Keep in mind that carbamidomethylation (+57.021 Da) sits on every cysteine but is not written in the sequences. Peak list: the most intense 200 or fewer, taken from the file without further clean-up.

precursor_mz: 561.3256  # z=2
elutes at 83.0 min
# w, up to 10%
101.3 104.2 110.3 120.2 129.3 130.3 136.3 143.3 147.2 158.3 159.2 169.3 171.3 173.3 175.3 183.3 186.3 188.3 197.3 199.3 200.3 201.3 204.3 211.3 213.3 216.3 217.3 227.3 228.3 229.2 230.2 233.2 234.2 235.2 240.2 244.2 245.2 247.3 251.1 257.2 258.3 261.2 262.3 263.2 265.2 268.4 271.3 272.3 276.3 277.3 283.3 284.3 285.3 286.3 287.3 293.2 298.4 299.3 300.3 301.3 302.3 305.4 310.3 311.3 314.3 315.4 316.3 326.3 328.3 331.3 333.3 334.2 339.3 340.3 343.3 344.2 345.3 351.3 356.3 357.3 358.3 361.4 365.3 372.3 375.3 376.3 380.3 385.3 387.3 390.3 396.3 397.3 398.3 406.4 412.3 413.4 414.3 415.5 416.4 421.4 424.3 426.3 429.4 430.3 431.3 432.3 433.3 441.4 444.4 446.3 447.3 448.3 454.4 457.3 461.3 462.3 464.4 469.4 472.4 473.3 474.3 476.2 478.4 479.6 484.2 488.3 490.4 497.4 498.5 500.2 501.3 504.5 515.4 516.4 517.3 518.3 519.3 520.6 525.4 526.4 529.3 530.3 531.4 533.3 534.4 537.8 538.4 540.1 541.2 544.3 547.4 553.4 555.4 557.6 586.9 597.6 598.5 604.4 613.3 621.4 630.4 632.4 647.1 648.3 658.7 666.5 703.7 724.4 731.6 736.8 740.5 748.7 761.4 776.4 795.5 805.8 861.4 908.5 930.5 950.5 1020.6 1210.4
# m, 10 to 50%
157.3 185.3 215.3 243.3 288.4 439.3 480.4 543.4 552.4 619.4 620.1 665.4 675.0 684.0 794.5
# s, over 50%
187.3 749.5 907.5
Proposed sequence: TLLELLYEK (99%)
Modified residues: none
Monoisotopic mass: 1120.6380 Da
Taxon: Salmonella phage
Neutral mass: 1120.637 Da
Stretches of unproven order: T1-L2
Ion assignments:
y1 147.2
y2 276.3
y3 439.3
y5 665.4
y6 794.5
y7 907.5
b2 215.3
b3 328.3
b4 457.3
y2-H2O 258.3
b2-H2O 197.3
b3-H2O 310.3
a2 187.3
a3 300.3
y5 iso1 666.5
y6 iso1 795.5
y7 iso1 908.5

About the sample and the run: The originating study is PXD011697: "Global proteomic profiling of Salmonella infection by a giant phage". This sample is of Salmonella phage SPN3US origin. Sample conditions: material: cells; medium: M9CA medium with glucose. The protease used was trypsin. Acquisition instrument: Orbitrap Fusion Lumos. Expect fragment mass errors of up to 0.5 m/z.